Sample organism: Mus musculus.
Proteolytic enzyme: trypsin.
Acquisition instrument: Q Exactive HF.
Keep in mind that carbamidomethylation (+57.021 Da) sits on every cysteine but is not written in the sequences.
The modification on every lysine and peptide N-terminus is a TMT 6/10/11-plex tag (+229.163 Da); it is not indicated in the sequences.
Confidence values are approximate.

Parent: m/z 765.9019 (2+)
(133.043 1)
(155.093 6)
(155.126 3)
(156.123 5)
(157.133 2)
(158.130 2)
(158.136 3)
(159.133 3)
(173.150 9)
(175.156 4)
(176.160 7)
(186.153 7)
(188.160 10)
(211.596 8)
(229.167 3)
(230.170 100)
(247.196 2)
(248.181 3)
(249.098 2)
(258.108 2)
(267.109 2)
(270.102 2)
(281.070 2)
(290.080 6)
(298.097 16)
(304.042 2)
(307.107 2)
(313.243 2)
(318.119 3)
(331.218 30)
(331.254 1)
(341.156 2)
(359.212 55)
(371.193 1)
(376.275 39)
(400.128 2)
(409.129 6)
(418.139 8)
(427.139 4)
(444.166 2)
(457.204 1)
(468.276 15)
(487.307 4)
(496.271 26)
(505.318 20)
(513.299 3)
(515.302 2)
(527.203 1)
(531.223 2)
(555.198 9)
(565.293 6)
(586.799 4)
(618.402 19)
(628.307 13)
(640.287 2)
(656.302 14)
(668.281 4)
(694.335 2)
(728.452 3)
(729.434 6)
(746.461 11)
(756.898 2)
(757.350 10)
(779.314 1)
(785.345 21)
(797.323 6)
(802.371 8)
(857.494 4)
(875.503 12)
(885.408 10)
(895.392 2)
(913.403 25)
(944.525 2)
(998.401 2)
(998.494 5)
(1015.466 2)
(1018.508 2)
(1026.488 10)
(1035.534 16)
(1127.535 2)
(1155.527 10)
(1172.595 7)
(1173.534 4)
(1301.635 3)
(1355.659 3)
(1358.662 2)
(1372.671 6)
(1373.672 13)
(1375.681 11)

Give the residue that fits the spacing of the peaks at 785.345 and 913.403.
Subtraction gives 128.058, which matches the residue mass of glutamine (Q) (128.059).

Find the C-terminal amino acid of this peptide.
K, that is, lysine.

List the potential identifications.
EHCEQLEK (99%)

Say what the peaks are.
ion	m/z
immonium C(cam)	133.043
whole tag	230.170
internal EQ	258.108
internal HC-CO	270.102
internal CE	290.080
internal HC	298.097
a1	331.218
b1	359.212
internal EQL	371.193
y1	376.275
internal CEQ-H2O	400.128
internal HCE-H2O	409.129
internal CEQ	418.139
internal HCE	427.139
b5²⁺	457.204
a2	468.276
y2-H2O	487.307
b2	496.271
y2	505.318
internal CEQL	531.223
internal HCEQ	555.198
y7²⁺	586.799
y3	618.402
a3	628.307
b3	656.302
y4-H2O	728.452
y4-NH3	729.434
y4	746.461
precursor-H2O²⁺	756.898
a4	757.350
b4	785.345
y5-H2O	857.494
y5	875.503
a5	885.408
b5-H2O	895.392
b5	913.403
a6	998.494
y6-NH3	1018.508
b6	1026.488
y6	1035.534
a7	1127.535
b7	1155.527
y7	1172.595

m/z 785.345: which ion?
Peak at m/z 785.345, assigned b4: the first 4 residues (EHCE), charge 1+.

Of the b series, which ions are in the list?
b1, b2, b3, b4, b5, b6 and b7.